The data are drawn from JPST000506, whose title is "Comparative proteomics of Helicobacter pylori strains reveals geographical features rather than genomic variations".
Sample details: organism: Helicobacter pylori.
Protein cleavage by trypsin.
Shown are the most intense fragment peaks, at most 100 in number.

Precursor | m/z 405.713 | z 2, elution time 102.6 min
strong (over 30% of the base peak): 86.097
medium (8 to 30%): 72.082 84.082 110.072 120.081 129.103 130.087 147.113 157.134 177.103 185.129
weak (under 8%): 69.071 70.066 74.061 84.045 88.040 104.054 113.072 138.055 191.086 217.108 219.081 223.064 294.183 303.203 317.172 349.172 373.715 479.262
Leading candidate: IAM[Oxidation]ANFK [99%]
Cleavages seen: 5 of 6
From protein: Triosephosphate isomerase (tpiA, P56076)
Observed mass: 809.411 Da
Residues whose order the peaks leave open: A4-N5
Peaks accounted for:
84.082,imm(K-NH3)
86.097,imm(L/I)
104.054,imm(M)
120.081,imm(F)
129.103,y1-H2O
130.087,y1-NH3
147.113,y1
157.134,a2
185.129,b2
191.086,internal AM[Oxidation]-CO
219.081,internal AM[Oxidation]
294.183,y2
317.172,y6-CH4SO^2+
349.172,y6^2+
373.715,p-CH4SO^2+
479.262,y4